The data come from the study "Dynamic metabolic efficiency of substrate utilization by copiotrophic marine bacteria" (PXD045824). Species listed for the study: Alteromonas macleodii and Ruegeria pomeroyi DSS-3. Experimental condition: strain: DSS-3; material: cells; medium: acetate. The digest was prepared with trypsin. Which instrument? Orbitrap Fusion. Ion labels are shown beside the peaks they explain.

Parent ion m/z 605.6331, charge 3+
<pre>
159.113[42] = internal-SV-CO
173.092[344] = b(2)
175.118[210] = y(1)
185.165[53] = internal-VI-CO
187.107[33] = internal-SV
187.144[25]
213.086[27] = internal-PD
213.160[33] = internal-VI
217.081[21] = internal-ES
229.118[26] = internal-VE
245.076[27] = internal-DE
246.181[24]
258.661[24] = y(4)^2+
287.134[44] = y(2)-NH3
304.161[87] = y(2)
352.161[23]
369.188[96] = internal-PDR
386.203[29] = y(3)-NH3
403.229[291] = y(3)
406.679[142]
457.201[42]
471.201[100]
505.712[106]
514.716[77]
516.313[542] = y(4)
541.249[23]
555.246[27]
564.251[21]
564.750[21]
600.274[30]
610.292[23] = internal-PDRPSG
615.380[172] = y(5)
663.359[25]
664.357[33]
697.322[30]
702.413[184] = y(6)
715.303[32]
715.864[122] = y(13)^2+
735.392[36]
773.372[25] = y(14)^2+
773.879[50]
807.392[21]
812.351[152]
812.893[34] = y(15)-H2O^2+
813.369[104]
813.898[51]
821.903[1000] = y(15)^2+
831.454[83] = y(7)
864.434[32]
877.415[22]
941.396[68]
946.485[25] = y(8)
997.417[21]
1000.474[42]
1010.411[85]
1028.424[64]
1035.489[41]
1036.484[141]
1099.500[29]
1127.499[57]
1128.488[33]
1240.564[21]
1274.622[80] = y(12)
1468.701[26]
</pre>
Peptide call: ATPDRPSGSDESVIVER (0.99)
Formula: C74H123N23O30
Backbone bonds with an ion: 12 of 16
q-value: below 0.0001
Protein match: Transcriptional regulator, GntR family (SPOA0301, Q5LKS8)
Location: 11-27
Measured neutral mass: 1813.877 Da